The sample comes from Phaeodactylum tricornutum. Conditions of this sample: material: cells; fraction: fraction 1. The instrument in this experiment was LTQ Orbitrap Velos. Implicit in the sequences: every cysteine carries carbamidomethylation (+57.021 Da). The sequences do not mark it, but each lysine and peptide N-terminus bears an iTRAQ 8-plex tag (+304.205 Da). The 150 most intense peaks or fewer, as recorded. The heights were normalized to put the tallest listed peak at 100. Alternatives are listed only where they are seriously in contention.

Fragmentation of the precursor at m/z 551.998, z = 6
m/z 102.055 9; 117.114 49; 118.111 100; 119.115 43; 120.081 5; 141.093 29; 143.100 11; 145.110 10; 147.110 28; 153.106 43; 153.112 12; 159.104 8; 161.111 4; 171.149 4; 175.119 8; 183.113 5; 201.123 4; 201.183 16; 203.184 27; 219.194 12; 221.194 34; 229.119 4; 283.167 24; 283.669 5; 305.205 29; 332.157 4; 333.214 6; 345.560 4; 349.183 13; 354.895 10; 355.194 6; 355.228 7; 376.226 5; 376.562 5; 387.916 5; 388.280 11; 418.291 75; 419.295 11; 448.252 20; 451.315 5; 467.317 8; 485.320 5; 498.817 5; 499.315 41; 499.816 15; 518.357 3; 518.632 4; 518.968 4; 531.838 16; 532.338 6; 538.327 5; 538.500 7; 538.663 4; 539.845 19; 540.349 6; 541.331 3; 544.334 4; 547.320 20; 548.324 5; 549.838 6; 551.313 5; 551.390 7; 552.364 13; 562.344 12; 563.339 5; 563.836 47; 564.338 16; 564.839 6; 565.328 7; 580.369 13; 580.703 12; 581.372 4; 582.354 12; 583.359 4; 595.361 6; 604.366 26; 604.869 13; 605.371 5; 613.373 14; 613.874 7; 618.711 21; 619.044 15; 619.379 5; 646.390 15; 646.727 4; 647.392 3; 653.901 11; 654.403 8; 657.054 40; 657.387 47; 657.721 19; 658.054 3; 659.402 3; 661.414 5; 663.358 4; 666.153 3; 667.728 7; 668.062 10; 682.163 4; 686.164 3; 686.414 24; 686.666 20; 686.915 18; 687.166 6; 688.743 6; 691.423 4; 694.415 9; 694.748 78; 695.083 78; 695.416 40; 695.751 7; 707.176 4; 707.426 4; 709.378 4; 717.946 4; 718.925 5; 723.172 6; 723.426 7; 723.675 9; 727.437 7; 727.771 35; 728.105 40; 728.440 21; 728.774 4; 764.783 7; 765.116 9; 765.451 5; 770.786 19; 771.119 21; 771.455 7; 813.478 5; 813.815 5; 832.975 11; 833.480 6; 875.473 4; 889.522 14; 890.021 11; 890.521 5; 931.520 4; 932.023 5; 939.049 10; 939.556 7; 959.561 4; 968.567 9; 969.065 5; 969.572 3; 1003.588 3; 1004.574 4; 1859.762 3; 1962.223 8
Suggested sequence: LM(ox)KEVLDDKVEKVVVSSR 99%
Molecular formula: C118[13C]28H256N36[15N]4O42S; Calculated monoisotopic mass: 3305.9667 Da; Matched intensity: 61%; Neutral mass: 3305.944 Da; Order not shown by the fragments: none
Fragment annotation: [(118.111, "reporter"), (695.083, "y13+++ M+1"), (694.748, "y13+++"), (418.291, "b1+"), (117.114, "reporter"), (563.836, "b4++"), (657.387, "y12+++ M+1"), (119.115, "reporter"), (499.315, "b3++"), (657.054, "y12+++"), (695.416, "y13+++ M+2"), (728.105, "y14+++ M+1"), (727.771, "y14+++"), (604.366, "y8++"), (618.711, "y11+++"), (771.119, "y15+++ M+1"), (728.440, "y14+++ M+2"), (547.320, "y5+"), (448.252, "y4+"), (539.845, "y7++"), (657.721, "y12+++ M+2"), (770.786, "y15+++"), (564.338, "b4++ M+1"), (619.044, "y11+++ M+1"), (646.390, "y6+"), (499.816, "b3++ M+1"), (613.373, "b5++"), (604.869, "y8++ M+1"), (580.369, "y10+++"), (349.183, "y3+"), (562.344, "internal KE"), (580.703, "y10+++ M+1"), (419.295, "b1+ M+1"), (653.901, "y9++"), (668.062, "b9+++ M+1"), (102.055, "imm. E"), (654.403, "y9++ M+1"), (175.119, "y1+"), (727.437, "b7++"), (613.874, "b5++ M+1"), (695.751, "y13+++ M+3"), (667.728, "b9+++"), (771.455, "y15+++ M+2"), (565.328, "b2+"), (564.839, "b4++ M+2"), (540.349, "y7++ M+1"), (595.361, "y8-H2O++"), (661.414, "internal KEV"), (605.371, "y8++ M+2"), (619.379, "y11+++ M+2"), (548.324, "internal DK"), (563.339, "internal KE M+1"), (718.925, "b7-NH3++"), (544.334, "internal KE-H2O"), (332.157, "y3-NH3+"), (663.358, "internal DDK"), (201.123, "internal EV-CO"), (728.774, "y14+++ M+3"), (709.378, "internal M(ox)KE"), (229.119, "internal EV"), (647.392, "internal DKV"), (658.054, "y12+++ M+3"), (541.331, "parent-CH4SO^6")]